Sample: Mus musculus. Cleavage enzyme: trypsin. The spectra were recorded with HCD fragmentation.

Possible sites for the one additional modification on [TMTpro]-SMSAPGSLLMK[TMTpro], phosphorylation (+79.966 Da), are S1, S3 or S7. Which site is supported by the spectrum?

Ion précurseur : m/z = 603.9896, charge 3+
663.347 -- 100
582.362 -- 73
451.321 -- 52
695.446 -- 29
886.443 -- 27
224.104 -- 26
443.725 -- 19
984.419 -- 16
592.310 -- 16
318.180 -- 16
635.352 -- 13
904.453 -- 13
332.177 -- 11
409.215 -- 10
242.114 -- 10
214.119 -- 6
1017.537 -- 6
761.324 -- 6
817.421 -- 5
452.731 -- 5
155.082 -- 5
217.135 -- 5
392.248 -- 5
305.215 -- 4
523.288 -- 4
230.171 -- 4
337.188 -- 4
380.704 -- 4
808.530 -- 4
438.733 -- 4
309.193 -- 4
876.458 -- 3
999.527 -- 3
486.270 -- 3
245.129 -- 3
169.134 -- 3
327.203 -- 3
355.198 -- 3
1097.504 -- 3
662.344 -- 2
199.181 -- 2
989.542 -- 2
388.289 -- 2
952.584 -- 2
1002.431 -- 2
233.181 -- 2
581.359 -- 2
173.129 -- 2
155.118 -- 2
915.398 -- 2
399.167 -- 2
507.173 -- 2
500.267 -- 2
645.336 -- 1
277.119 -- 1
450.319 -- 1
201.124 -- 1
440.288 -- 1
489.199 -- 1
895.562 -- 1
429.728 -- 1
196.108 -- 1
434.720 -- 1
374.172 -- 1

Position of the modification: S3. Written out: [TMTpro]-SMS[Phospho]APGSLLMK[TMTpro]. When tested against b1 at 392.248 and b2 at 523.288, the placement at S3 holds and the placement at S1 does not. Checked against b4 at 761.324, b6 at 915.398 and y6 at 952.584: S3 fits, no fit for S7.

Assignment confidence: 99%
What each peak is: [(155.082, "int(PG)"), (173.129, "int(SL-CO)"), (201.124, "int(SL)"), (224.104, "int(PGS-H2O)"), (242.114, "int(PGS)"), (305.215, "whole tag"), (355.198, "int(PGSL)"), (392.248, "b1"), (451.321, "y1"), (523.288, "b2"), (582.362, "y2"), (592.310, "b3-H3PO4"), (663.347, "b4-H3PO4"), (695.446, "y3"), (761.324, "b4"), (808.530, "y4"), (817.421, "b6-H3PO4"), (895.562, "y5"), (904.453, "b7-H3PO4"), (915.398, "b6"), (952.584, "y6"), (984.419, "b7-H2O"), (1002.431, "b7"), (1017.537, "b8-H3PO4"), (1097.504, "b8-H2O")]